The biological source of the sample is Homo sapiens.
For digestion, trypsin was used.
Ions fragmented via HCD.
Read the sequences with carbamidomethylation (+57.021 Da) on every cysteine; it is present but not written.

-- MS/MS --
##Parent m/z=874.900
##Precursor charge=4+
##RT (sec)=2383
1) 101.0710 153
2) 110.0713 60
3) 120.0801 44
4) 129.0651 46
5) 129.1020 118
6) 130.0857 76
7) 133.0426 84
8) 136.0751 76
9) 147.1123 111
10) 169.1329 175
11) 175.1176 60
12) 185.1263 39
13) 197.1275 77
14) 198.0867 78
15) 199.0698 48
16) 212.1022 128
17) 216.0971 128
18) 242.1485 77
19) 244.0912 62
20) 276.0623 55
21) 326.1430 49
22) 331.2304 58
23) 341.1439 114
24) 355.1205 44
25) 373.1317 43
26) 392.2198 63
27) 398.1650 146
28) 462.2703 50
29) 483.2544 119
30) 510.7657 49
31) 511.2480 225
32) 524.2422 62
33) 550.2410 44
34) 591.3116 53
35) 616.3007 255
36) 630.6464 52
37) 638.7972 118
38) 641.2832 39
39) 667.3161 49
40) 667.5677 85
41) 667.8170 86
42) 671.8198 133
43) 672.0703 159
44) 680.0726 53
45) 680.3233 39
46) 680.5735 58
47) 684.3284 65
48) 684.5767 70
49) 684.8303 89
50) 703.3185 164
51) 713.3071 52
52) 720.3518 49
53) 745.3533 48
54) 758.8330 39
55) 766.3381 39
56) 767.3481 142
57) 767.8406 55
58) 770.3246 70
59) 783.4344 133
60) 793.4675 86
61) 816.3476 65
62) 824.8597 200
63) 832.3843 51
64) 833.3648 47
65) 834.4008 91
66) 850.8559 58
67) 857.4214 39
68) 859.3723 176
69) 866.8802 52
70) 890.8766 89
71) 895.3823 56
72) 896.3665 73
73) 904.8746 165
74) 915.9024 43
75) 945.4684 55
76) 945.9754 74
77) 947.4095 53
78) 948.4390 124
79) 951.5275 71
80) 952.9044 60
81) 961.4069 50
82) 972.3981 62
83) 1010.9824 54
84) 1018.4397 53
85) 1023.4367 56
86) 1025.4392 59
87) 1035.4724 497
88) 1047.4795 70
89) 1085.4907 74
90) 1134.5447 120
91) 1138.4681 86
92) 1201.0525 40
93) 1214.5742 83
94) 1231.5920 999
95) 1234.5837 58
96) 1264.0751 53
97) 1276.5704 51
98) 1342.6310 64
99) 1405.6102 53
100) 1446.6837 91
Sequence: PNEGIPHSSQTQEQDCLQSQPVSNNEEMAIK via the M+1 peak (probable, 90%)
Chemical formula: C142H227N43O56S2
Bond coverage: 25 of 30
Residues the ladder does not order: P1-N2, P6-H7, S9-Q10, T11-Q12, A29-I30
Marked peaks:
147.1123: y(1)+
331.2304: y(3)+
462.2703: y(4)+
591.3116: y(5)+
720.3518: y(6)+
834.4008: y(7)+
948.4390: y(8)+
1035.4724: y(9)+
1134.5447: y(10)+
1231.5920: y(11)+
616.3007: y(11)++
680.3233: y(12)++
1446.6837: y(13)+
212.1022: b(2)+
341.1439: b(3)+
398.1650: b(4)+
511.2480: b(5)+
745.3533: b(7)+
832.3843: b(8)+
1047.4795: b(10)+
524.2422: b(10)++
1276.5704: b(12)+
638.7972: b(12)++
1405.6102: b(13)+
703.3185: b(13)++
767.3481: b(14)++
824.8597: b(15)++
904.8746: b(16)++
961.4069: b(17)++
1025.4392: b(18)++
129.1020: y(1)-H2O+
130.0857: y(1)-NH3+
1018.4397: y(9)-NH3+
1214.5742: y(11)-NH3+
1342.6310: y(12)-NH3+
671.8198: y(12)-NH3++
915.9024: y(16)-NH3++
758.8330: b(14)-NH3++
816.3476: b(15)-NH3++
896.3665: b(16)-NH3++
952.9044: b(17)-NH3++
483.2544: a(5)+
169.1329: int PV-CO
185.1263: int AI
197.1275: int PV
198.0867: int SQ-H2O
216.0971: int SQ
242.1485: int LQ
244.0912: int NE
276.0623: int DC
355.1205: int EQD-H2O
373.1317: int EQD
641.2832: int PVSNNE
101.0710: imm(Q)
110.0713: imm(H)
133.0426: imm(C(cam))